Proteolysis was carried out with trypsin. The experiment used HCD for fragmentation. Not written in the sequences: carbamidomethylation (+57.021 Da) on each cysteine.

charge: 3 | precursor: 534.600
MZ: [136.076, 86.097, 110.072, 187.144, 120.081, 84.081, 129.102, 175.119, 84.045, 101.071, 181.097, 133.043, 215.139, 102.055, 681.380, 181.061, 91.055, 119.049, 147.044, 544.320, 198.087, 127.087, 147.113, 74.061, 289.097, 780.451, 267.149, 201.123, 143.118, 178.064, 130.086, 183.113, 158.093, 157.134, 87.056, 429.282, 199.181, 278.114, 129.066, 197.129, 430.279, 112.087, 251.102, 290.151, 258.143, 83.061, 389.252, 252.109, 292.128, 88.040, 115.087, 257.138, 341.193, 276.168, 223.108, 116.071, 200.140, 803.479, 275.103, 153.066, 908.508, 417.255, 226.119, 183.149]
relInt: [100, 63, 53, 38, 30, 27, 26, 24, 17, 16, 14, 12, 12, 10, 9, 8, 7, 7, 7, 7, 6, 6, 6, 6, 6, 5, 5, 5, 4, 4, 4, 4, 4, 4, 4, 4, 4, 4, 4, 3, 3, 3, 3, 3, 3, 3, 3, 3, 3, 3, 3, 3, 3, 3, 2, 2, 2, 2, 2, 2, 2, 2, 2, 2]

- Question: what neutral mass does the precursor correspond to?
  Applying (m/z − 1.00728) × 3 yields 1600.778 Da.

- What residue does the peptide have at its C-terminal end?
  Arginine, i.e. R.

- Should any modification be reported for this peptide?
  No.

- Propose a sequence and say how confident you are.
  YQELCQVHNAALR, probability 0.99

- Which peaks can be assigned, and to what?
  84.045 = immonium E-18; 86.097 = immonium L/I; 87.056 = immonium N; 101.071 = immonium Q; 102.055 = immonium E; 110.072 = immonium H; 112.087 = immonium R-17; 133.043 = immonium C(cam); 136.076 = immonium Y; 158.093 = y1-17; 175.119 = y1; 252.109 = internal HN; 275.103 = b2-17; 289.097 = internal CQ; 292.128 = b2; 341.193 = y6^2; 430.279 = y4; 544.320 = y5; 681.380 = y6; 780.451 = y7; 908.508 = y8

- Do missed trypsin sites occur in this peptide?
  Zero.

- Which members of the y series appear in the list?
  y1, y4, y5, y6, y7 and y8.